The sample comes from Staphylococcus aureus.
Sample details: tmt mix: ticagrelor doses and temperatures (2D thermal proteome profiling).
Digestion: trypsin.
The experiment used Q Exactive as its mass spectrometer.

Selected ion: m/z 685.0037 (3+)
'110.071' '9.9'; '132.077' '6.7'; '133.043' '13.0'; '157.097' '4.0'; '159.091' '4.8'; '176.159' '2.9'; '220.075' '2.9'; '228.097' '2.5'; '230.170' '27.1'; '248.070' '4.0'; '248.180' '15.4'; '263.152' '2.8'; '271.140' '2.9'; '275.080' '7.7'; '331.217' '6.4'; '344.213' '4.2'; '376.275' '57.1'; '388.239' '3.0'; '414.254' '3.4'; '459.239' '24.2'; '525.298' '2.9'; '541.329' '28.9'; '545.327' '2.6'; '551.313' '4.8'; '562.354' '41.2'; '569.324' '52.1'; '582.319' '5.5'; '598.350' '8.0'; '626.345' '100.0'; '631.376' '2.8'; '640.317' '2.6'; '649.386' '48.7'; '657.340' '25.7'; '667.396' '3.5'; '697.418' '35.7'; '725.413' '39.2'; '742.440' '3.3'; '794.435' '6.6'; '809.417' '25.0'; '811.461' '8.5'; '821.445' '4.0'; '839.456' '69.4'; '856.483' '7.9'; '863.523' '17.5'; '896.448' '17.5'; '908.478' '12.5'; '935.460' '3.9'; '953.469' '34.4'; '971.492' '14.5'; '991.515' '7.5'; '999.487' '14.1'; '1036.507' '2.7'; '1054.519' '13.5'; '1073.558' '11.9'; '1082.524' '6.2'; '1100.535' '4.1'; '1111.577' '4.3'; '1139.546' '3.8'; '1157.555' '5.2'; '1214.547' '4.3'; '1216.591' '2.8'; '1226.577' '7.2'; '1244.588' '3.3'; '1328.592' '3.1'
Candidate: [TMT6plex]-TTHGVNC[Carbamidomethyl]TGSC[Carbamidomethyl]SWK[TMT6plex], probability 99%
Modified residues: a TMT 6/10/11-plex tag on the N-terminus, carbamidomethylation on C7, carbamidomethylation on C11 and a TMT 6/10/11-plex tag on K14
Chemical formula: C80[13C]8H139N23[15N]2O27S2
Precursor mass error: -1.5 ppm
Cleavages seen: 12 of 13
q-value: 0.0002
Identified fragments: y1 376.275 | y2 562.354 | y3 649.386 | y4 809.417 | y5 896.448 | y6 953.469 | y7 1054.519 | y8 1214.547 | y9 1328.592 | b1 331.217 | b3 569.324 | b4 626.345 | b5 725.413 | b6 839.456 | b7 999.487 | b8 1100.535 | b9 1157.555 | b10 1244.588 | y2-NH3 545.327 | y3-H2O 631.376 | y6-H2O 935.460 | y7-H2O 1036.507 | b2-H2O 414.254 | b3-H2O 551.313 | b6-H2O 821.445 | b8-H2O 1082.524 | b9-H2O 1139.546 | b10-H2O 1226.577 | a3 541.329 | a4 598.350 | a5 697.418 | a6 811.461 | a7 971.492 | a10 1216.591 | internal-GV 157.097 | internal-SC[Carbamidomethyl]-CO 220.075 | internal-SC[Carbamidomethyl] 248.070 | internal-GVN 271.140 | internal-NC[Carbamidomethyl] 275.080 | Imm-H 110.071 | Imm-C(cam) 133.043 | Imm-W 159.091 | tag ion 230.170